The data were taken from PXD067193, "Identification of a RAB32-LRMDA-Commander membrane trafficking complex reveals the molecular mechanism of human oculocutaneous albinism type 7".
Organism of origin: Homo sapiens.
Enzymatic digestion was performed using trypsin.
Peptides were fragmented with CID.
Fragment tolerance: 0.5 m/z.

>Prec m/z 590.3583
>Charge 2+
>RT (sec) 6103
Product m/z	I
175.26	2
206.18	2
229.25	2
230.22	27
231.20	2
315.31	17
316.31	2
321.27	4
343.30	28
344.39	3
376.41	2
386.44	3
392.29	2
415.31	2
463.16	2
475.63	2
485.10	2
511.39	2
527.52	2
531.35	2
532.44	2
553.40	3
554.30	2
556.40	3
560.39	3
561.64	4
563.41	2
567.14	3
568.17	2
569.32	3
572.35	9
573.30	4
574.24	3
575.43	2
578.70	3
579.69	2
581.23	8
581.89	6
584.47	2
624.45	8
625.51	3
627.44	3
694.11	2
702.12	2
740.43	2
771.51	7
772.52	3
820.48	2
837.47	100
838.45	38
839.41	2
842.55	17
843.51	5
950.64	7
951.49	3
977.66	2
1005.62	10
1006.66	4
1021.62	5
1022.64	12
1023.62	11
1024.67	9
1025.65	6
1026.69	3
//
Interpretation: (tmt)-LPLAFAYR [0.99]
Mods: a TMT 6/10/11-plex tag on the N-terminus; Calculated monoisotopic mass: 1178.7015 Da; Precursor mass error: +0.5 ppm; Share of listed intensity explained: 58%; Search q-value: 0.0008; From protein: Citron Rho-interacting kinase (CIT, O14578); Taxon: Homo sapiens; Neutral mass: 1178.702 Da
Labelled peaks:
315.31	a1
343.30	b1
392.29	y3-NH3
553.40	b3
556.40	y4
624.45	b4
625.51	b4 iso1
627.44	y5
740.43	y6
771.51	b5
772.52	b5 iso1
820.48	y7-NH3
837.47	y7
838.45	y7 iso1
842.55	b6
843.51	b6 iso1
1005.62	b7
1006.66	b7 iso1